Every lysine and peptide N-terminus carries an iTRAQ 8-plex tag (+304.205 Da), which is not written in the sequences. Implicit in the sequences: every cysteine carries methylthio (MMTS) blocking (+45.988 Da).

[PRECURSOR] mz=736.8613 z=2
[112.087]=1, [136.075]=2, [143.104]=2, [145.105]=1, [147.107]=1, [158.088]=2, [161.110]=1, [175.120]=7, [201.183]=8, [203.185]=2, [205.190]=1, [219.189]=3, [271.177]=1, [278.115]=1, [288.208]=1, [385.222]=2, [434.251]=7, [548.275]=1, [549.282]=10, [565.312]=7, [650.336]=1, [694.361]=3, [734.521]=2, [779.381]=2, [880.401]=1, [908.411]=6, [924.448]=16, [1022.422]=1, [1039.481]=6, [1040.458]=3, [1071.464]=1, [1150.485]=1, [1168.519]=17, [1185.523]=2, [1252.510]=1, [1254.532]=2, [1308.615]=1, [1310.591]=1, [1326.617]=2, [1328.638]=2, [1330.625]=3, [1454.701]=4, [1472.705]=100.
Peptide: EDTEEYNLR
Confidence in the match: secure
Modifications: only the fixed ones; Molecular formula: C55[13C]7H97N16[15N]O24; Error: -1.2 ppm; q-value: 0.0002; Source protein: Heterogeneous nuclear ribonucleoprotein A3 (HNRNPA3, P51991); Residues: 135-143; Organism: Homo sapiens; Measured neutral mass: 1471.708 Da; Order taken from the database: none
What each peak is: 112.087 is imm(R-NH3) | 136.075 is imm(Y) | 175.120 is y1 | 271.177 is y2-NH3 | 288.208 is y2 | 385.222 is y3-NH3 | 434.251 is b1 | 548.275 is y4-NH3 | 549.282 is b2 | 565.312 is y4 | 650.336 is b3 | 694.361 is y5 | 779.381 is b4 | 908.411 is b5 | 924.448 is y7 | 1022.422 is y8-NH3 | 1039.481 is y8 | 1071.464 is b6 | 1185.523 is b7

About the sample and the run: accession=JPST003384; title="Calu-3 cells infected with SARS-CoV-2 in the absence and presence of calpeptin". The origin of the sample is Homo sapiens. Conditions of this sample: strain: Calu-3; material: cells. Proteins were subjected to digestion with trypsin. MS instrument: TripleTOF 5600.